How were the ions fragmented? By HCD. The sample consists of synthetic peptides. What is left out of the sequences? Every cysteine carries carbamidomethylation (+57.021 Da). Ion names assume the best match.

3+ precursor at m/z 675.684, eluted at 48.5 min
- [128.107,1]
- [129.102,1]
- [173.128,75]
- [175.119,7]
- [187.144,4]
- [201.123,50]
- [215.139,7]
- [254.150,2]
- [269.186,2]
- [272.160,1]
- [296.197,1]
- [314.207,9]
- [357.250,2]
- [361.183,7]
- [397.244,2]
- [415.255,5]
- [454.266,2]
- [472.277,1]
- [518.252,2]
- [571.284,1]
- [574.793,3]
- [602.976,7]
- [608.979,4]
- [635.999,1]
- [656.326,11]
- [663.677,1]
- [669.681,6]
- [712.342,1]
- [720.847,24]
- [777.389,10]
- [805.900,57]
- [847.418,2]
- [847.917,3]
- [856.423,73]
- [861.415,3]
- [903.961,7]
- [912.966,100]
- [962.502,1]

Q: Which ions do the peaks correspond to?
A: 912.966 y15++ | 173.128 a2 | 856.423 y14++ | 805.900 y13++ | 201.123 b2 | 720.847 y11++ | 656.326 y10++ | 777.389 y12++ | 314.207 b3 | 175.119 y1 | 215.139 internal LT | 903.961 y15-H2O++ | 361.183 y3 | 669.681 p-H2O+++ | 415.255 b4 | 187.144 internal LT-CO | 608.979 y15+++ | 574.793 y9++ | 847.917 y14-NH3++ | 454.266 b5-H2O | 518.252 y8++ | 847.418 y14-H2O++ | 397.244 b4-H2O | 254.150 internal LTG-H2O | 472.277 b5 | 272.160 internal LTG | 571.284 y14+++ | 962.502 y16++ | 296.197 b3-H2O

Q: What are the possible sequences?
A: TVLTGIEYLQQRFDADR (prob. 99%)